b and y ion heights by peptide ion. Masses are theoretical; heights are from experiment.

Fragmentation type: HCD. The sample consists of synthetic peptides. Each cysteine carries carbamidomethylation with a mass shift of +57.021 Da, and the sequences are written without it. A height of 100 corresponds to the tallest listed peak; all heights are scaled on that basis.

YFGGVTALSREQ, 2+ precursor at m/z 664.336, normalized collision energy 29
(147.076 41)(y1) (276.119 1)(y2) (311.139 30)(b2) (368.160 8)(b3) (425.182 14)(b4) (432.220 6)(y3)
(509.270 3)(y10^2) (519.252 28)(y4) (524.250 9)(b5) (582.804 7)(y11^2) (591.301 3)(b11^2) (625.298 5)(b6)
(632.336 61)(y5) (696.335 4)(b7) (703.373 65)(y6) (804.421 100)(y7) (903.489 13)(y8) (960.511 16)(y9)
(1017.532 95)(y10) (1052.552 3)(b10) (1164.601 9)(y11) (1181.595 6)(b11)

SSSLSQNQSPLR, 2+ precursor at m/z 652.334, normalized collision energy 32
(175.071 9)(b2) (175.119 12)(y1) (262.103 14)(b3) (288.203 1)(y2) (375.187 4)(b4) (385.256 32)(y3)
(421.728 1)(y7^2) (462.219 4)(b5) (465.244 4)(y8^2) (472.288 34)(y4) (521.786 2)(y9^2) (565.302 1)(y10^2)
(600.346 16)(y5) (704.321 1)(b7) (714.389 43)(y6) (832.380 2)(b8) (842.448 34)(y7) (929.480 100)(y8)
(1042.564 12)(y9) (1129.596 11)(y10)

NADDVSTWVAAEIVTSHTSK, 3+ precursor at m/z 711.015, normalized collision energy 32
(147.113 4)(y1) (186.087 60)(b2) (234.145 6)(y2) (301.114 10)(b3) (335.193 11)(y3) (380.203 3)(y7^2)
(416.141 25)(b4) (436.745 2)(y8^2) (472.251 17)(y4) (501.267 3)(y9^2) (515.210 8)(b5) (536.785 3)(y10^2)
(559.283 25)(y5) (572.304 7)(y11^2) (602.242 2)(b6) (621.838 7)(y12^2) (660.331 49)(y6) (703.289 3)(b7)
(714.878 9)(y13^2) (759.400 55)(y7) (765.402 8)(y14^2) (808.918 17)(y15^2) (858.452 4)(y16^2) (872.484 38)(y8)
(889.369 5)(b8) (915.965 3)(y17^2) (973.479 5)(y18^2) (988.437 2)(b9) (1001.526 40)(y9) (1059.474 1)(b10)
(1072.563 59)(y10) (1143.600 100)(y11) (1242.669 43)(y12) (1259.554 1)(b12) (1428.748 14)(y13) (1529.796 4)(y14)
(1616.828 3)(y15)

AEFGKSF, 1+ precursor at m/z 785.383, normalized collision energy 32
(201.087 100)(b2) (348.155 21)(b3) (381.213 65)(y3) (405.177 45)(b4) (438.235 62)(y4) (533.272 22)(b5)
(585.303 70)(y5) (620.304 73)(b6)